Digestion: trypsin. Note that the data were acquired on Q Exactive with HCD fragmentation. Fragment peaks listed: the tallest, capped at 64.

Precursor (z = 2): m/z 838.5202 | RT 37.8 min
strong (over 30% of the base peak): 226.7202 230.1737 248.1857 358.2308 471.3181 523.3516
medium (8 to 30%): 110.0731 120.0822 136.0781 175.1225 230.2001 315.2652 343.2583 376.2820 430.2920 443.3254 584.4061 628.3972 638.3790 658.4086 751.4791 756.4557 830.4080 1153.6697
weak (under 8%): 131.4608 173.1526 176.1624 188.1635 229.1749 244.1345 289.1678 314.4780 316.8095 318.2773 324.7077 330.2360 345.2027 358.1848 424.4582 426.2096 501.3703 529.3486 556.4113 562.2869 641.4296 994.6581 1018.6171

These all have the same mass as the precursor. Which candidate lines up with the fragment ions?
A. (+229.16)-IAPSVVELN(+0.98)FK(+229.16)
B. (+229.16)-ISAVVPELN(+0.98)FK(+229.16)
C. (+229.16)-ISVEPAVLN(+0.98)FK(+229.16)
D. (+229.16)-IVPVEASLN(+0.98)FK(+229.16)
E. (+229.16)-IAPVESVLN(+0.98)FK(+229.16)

Option C. Matched ions (b and y): 6 for A, 7 for B, 10 for C, 6 for D and 6 for E.

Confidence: 0.99
Peak annotations:
imm. F	120.0822
whole tag	230.1737
a(1)	315.2652
b(1)	343.2583
y(1)	376.2820
b(2)	430.2920
a(3)	501.3703
y(2)	523.3516
b(3)	529.3486
y(3)	638.3790
b(4)	658.4086
y(4)	751.4791
y(7)	1018.6171
b(9)	1153.6697